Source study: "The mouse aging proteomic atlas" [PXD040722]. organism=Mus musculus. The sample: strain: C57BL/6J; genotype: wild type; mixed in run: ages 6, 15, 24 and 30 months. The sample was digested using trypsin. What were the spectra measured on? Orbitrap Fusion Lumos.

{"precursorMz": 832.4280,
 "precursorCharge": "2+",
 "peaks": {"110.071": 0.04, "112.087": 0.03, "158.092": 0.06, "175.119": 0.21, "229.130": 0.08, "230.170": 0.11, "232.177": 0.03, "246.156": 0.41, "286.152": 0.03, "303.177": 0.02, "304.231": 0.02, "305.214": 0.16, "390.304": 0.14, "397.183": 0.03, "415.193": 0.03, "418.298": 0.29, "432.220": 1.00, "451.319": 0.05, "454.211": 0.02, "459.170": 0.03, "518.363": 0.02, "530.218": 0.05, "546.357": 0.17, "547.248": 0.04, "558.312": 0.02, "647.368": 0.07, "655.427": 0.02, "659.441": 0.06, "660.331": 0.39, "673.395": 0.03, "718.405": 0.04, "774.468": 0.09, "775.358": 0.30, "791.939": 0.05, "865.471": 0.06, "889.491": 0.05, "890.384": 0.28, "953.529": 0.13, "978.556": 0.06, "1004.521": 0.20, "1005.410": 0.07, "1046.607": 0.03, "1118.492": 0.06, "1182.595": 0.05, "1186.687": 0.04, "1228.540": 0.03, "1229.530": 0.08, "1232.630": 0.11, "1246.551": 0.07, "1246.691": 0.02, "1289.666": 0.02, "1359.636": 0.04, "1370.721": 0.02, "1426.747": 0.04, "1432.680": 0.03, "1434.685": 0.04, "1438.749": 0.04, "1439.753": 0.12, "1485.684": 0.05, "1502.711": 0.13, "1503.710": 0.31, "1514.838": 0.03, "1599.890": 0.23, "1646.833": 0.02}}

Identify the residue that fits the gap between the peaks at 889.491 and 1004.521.
Gap 115.030: aspartate (D), residue mass 115.027.

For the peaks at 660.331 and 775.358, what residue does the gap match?
Observed 115.027, residue mass 115.027, matched to aspartate (D).

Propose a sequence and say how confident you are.
(tmtpro)-LQLDDDIDGEAR [very strong, 99%]

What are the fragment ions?
y4 432.220
y2 246.156
y6 660.331
y7 775.358
b1 418.298
y8 890.384
y1 175.119
b6 1004.521
b2 546.357
whole tag 305.214
a1 390.304
b8 1232.630
b4 774.468
y2-NH3 229.130
y11-NH3 1229.530
y9 1005.410
y11 1246.551
y1-NH3 158.092
y10 1118.492
b3 659.441
b5 889.491
y5-NH3 530.218
y5 547.248
y11-H2O 1228.540
internal LDDD 459.170
y4-NH3 415.193
immonium R-NH3 112.087
a2 518.363